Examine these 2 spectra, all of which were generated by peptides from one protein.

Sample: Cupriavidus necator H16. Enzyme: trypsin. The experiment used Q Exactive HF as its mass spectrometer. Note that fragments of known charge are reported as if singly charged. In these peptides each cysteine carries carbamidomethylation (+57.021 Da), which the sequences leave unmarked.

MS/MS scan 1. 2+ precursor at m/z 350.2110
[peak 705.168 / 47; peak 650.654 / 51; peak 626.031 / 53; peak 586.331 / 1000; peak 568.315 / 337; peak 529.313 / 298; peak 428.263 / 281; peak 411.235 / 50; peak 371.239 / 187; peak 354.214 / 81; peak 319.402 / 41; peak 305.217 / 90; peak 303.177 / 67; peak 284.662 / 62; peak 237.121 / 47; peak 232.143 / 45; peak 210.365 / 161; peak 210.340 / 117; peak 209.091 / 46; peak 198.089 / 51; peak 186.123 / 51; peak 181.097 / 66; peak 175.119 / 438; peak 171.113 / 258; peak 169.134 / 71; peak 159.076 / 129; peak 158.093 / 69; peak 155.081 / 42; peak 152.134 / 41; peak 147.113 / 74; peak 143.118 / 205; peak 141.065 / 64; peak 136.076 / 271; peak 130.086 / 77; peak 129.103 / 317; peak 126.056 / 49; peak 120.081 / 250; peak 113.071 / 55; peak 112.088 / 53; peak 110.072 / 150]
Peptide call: IGTGPVR
Chance of being right: 0.98
Fragment ions:
[peak 705.168 / 47 = unassigned; peak 650.654 / 51 = unassigned; peak 626.031 / 53 = unassigned; peak 586.331 / 1000 = y6; peak 568.315 / 337 = y6-H2O; peak 529.313 / 298 = y5; peak 428.263 / 281 = y4; peak 411.235 / 50 = y4-NH3; peak 371.239 / 187 = y3; peak 354.214 / 81 = y3-NH3; peak 319.402 / 41 = unassigned; peak 305.217 / 90 = unassigned; peak 303.177 / 67 = unassigned; peak 284.662 / 62 = y6-H2O++; peak 237.121 / 47 = unassigned; peak 232.143 / 45 = unassigned; peak 210.365 / 161 = unassigned; peak 210.340 / 117 = unassigned; peak 209.091 / 46 = unassigned; peak 198.089 / 51 = unassigned; peak 186.123 / 51 = unassigned; peak 181.097 / 66 = unassigned; peak 175.119 / 438 = y1; peak 171.113 / 258 = b2; peak 169.134 / 71 = unassigned; peak 159.076 / 129 = int GT; peak 158.093 / 69 = y1-NH3; peak 155.081 / 42 = int GP; peak 152.134 / 41 = unassigned; peak 147.113 / 74 = unassigned; peak 143.118 / 205 = a2; peak 141.065 / 64 = int GT-H2O; peak 136.076 / 271 = unassigned; peak 130.086 / 77 = unassigned; peak 129.103 / 317 = unassigned; peak 126.056 / 49 = unassigned; peak 120.081 / 250 = unassigned; peak 113.071 / 55 = unassigned; peak 112.088 / 53 = immonium R-NH3; peak 110.072 / 150 = unassigned]

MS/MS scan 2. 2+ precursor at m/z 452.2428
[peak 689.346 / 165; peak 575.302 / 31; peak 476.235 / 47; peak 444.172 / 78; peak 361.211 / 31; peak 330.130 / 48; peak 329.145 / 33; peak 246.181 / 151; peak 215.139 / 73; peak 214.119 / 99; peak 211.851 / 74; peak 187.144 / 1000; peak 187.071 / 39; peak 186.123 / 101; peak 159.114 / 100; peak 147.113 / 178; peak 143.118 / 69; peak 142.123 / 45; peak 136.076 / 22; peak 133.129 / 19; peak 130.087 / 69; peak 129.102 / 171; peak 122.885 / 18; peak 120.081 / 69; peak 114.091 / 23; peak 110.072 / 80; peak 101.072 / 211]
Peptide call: TLNVDDVK
Chance of being right: 0.99
Fragment ions:
[peak 689.346 / 165 = y6; peak 575.302 / 31 = y5; peak 476.235 / 47 = y4; peak 444.172 / 78 = int NVDD; peak 361.211 / 31 = y3; peak 330.130 / 48 = int VDD; peak 329.145 / 33 = int NVD; peak 246.181 / 151 = y2; peak 215.139 / 73 = b2; peak 214.119 / 99 = int NV; peak 211.851 / 74 = unassigned; peak 187.144 / 1000 = a2; peak 187.071 / 39 = unassigned; peak 186.123 / 101 = int NV-CO; peak 159.114 / 100 = unassigned; peak 147.113 / 178 = y1; peak 143.118 / 69 = unassigned; peak 142.123 / 45 = unassigned; peak 136.076 / 22 = unassigned; peak 133.129 / 19 = unassigned; peak 130.087 / 69 = y1-NH3; peak 129.102 / 171 = y1-H2O; peak 122.885 / 18 = unassigned; peak 120.081 / 69 = unassigned; peak 114.091 / 23 = unassigned; peak 110.072 / 80 = unassigned; peak 101.072 / 211 = unassigned]

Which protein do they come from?
Phosphoenolpyruvate synthase (ppsA, Q0KA33).

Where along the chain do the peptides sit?
TLNVDDVK (76-83), IGTGPVR (372-378).

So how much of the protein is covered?
2%, that is 15 of 794 residues.